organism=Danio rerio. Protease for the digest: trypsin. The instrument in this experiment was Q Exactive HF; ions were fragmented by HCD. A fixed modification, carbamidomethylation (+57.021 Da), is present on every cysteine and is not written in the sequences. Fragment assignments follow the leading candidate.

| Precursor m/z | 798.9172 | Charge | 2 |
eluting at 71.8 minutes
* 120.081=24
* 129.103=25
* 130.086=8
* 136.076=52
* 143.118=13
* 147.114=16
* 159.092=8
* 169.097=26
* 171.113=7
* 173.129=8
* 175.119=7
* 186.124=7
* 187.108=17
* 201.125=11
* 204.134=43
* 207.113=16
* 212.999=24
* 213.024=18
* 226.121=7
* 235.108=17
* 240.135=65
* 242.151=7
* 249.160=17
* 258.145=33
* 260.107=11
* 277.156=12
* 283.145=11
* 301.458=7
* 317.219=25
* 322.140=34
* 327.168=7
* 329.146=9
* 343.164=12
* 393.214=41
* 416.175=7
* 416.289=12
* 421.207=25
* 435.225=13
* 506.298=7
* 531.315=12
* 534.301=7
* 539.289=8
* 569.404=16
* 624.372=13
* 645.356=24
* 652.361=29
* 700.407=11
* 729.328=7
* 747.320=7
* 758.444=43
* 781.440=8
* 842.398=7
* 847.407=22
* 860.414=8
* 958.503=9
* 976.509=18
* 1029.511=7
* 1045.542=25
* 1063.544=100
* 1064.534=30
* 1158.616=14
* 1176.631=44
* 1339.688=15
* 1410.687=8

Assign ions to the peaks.
y1 (147.11) | y2 (204.13) | y3 (317.22) | y4 (416.29) | y5 (531.32) | y6 (645.36) | y7 (758.44) | y8 (976.51) | y9 (1063.54) | y10 (1176.63) | y11 (1339.69) | b2 (187.11) | b3 (258.15) | b4 (421.21) | b5 (534.30) | y1-H2O (129.10) | y1-NH3 (130.09) | y2-H2O (186.12) | y8-H2O (958.50) | y9-H2O (1045.54) | y10-H2O (1158.62) | b2-H2O (169.10) | b3-H2O (240.14) | a4 (393.21) | a5 (506.30) | IG-CO internal (143.12) | IG internal (171.11) | IS-CO internal (173.13) | IS internal (201.13) | AY-CO internal (207.11) | AY internal (235.11) | YI-CO internal (249.16) | YI internal (277.16) | SAY internal (322.14) | NDV internal (329.15) | IND internal (343.16) | SAYI internal (435.23) | Imm-Y (136.08) | Imm-W (159.09)

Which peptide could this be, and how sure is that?
VSAYISW(+31.99)INDVIGK, 0.90

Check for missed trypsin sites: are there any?
Missed sites: 0.

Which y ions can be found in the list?
y1, y2, y3, y4, y5, y6, y7, y8, y9, y10 and y11.